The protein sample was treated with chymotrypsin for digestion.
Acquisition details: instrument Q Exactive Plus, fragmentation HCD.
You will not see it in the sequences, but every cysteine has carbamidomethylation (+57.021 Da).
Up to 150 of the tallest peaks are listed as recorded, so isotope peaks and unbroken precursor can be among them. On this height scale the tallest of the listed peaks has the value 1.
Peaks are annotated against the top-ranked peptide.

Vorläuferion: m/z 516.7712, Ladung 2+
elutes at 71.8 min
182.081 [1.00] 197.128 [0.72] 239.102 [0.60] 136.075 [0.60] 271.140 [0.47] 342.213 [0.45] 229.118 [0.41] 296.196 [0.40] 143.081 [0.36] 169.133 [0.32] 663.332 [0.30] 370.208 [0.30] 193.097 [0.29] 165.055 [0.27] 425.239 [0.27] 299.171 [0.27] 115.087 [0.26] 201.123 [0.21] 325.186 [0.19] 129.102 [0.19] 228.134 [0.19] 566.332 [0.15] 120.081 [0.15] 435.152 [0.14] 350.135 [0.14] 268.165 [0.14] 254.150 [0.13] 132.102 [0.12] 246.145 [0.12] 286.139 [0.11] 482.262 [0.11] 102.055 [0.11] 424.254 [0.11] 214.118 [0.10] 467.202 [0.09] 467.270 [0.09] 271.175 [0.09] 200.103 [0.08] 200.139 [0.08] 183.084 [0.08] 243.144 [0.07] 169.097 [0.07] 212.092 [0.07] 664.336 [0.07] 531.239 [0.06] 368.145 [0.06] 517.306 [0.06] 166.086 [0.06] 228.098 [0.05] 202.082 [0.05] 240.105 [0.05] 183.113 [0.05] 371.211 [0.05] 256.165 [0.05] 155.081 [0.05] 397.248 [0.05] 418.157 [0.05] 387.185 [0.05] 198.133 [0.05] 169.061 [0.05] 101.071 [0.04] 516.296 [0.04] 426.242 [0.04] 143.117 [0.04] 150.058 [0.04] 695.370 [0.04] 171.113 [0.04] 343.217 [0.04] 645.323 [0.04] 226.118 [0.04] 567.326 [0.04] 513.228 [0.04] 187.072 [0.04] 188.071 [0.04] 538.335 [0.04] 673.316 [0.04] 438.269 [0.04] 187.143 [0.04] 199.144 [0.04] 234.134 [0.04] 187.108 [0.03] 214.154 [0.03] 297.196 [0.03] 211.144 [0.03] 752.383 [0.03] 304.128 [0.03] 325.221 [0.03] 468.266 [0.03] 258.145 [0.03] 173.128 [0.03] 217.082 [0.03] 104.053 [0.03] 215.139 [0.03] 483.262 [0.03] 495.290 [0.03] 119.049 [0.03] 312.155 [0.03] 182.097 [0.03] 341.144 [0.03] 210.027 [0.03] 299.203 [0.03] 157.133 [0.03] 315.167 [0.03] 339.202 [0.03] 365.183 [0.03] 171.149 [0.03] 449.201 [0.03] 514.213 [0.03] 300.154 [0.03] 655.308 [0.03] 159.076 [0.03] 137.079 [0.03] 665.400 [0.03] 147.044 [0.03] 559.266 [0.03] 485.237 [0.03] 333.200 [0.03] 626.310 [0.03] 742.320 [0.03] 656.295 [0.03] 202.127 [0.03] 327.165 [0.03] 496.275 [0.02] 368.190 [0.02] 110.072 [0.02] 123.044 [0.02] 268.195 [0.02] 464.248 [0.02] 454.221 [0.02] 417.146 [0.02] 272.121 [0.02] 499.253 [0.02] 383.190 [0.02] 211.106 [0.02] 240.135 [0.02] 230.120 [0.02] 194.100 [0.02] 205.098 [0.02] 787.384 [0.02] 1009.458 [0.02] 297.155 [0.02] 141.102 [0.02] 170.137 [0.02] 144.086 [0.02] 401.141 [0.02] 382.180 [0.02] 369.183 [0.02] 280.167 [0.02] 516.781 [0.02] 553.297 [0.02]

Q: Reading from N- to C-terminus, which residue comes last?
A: Tyrosine, symbol Y.

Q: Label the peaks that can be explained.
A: 102.055 is E immonium, 115.087 is a2, 136.075 is Y immonium, 137.079 is Y immonium M+1, 143.081 is b2, 144.086 is b2 M+1, 182.081 is y1, 183.084 is y1 M+1, 200.103 is internal AAG, 214.118 is b3, 228.134 is internal AGV, 239.102 is y2, 240.105 is y2 M+1, 243.144 is a4, 254.150 is internal GVP, 271.140 is b4, 286.139 is internal VEG, 296.196 is internal VPV, 299.171 is internal AAGV, 325.186 is internal AGVP, 342.213 is a5, 343.217 is a5 M+1, 350.135 is y3-H2O, 368.145 is y3, 370.208 is b5, 371.211 is b5 M+1, 425.239 is internal PVVE, 426.242 is internal PVVE M+1, 449.201 is y4-H2O, 482.262 is internal PVVEG, 483.262 is internal PVVEG M+1, 538.335 is a7, 566.332 is b7, 645.323 is y6-H2O, 663.332 is y6, 664.336 is y6 M+1, 665.400 is b8

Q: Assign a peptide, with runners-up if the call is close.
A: AAAGVPVVEGY - very strong